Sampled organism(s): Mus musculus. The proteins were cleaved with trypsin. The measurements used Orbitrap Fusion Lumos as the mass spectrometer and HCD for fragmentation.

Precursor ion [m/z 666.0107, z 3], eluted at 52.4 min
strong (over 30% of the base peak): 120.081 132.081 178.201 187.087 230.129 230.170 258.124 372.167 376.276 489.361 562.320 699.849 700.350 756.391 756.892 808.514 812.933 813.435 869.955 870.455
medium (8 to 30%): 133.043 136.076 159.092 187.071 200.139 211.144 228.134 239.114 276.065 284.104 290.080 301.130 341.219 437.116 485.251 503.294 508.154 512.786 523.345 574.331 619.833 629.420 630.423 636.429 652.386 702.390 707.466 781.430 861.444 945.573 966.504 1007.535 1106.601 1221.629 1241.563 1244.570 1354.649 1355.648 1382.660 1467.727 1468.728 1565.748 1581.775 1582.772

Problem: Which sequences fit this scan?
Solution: AWNLIC[Carbamidomethyl]DVSREEFK[TMT6plex]
Estimated confidence: 99%
Competing matches: none

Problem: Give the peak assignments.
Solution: immonium F (120.08), immonium C(cam) (133.04), immonium W (159.09), internal NL-CO (200.14), internal NL (228.13), a2+ (230.13), intact tag (230.17), b2+ (258.12), internal C[Carbamidomethyl]D (276.07), internal WN (301.13), internal NLI (341.22), b3+ (372.17), y1+ (376.28), b4+ (485.25), y6++ (512.79), y2+ (523.35), y7++ (562.32), y8++ (619.83), y3+ (652.39), y9++ (699.85), y9++ isotope (700.35), y10++ (756.39), y10++ isotope (756.89), y4+ (781.43), y11++ (812.93), y11++ isotope (813.44), y12-NH3++ (861.44), y12++ (869.96), y6-NH3+ (1007.54), y7-NH3+ (1106.60), y8-NH3+ (1221.63)

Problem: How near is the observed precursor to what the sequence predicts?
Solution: The calculated value is m/z 666.0102, and the resulting error is +0.8 ppm.

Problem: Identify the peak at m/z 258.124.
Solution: At m/z 258.124 the ion is b2+, which denotes the first 2 residues (AW), charge 1+.

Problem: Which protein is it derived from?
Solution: Arginine--tRNA ligase, cytoplasmic (Rars1, Q9D0I9), residues 307 to 320.

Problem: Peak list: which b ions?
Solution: b2, b3 and b4.